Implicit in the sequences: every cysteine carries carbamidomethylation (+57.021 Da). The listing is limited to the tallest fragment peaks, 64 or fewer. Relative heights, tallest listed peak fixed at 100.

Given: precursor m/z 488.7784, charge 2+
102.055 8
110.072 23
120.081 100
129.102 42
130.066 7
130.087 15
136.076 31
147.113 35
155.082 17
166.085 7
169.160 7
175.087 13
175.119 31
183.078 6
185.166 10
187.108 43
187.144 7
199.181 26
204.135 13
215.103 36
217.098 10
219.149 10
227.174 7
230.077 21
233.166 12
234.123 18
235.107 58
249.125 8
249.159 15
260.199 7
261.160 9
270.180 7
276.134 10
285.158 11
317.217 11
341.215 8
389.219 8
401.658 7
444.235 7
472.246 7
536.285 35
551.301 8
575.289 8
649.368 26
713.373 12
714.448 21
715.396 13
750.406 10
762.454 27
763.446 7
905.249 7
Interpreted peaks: {"175.119": "y1+", "389.219": "y3+", "536.285": "y4+", "649.368": "y5+", "762.454": "y6+", "215.103": "b2+", "187.108": "a2+", "120.081": "imm(F)"}
Rank 1: DVLLFVDR
ID confidence: 0.98
Mods: none
Chemical formula: C45H73N11O13
Monoisotopic mass: 975.5389 Da
Intensity explained: 34%
Measured neutral mass: 975.542 Da
Order taken from the database: D1-V2, V6-D7

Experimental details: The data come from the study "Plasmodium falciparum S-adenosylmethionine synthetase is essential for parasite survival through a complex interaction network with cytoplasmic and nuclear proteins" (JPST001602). The sample: organism: Plasmodium falciparum; strain: NF54; extract: streptavidin pull-down of biotinylated proteins; method: nanoLC-MS/MS Orbitrap Exploris 480 DDA positive mode. Peptides were produced with trypsin as the protease. For these spectra the fragmentation method was HCD.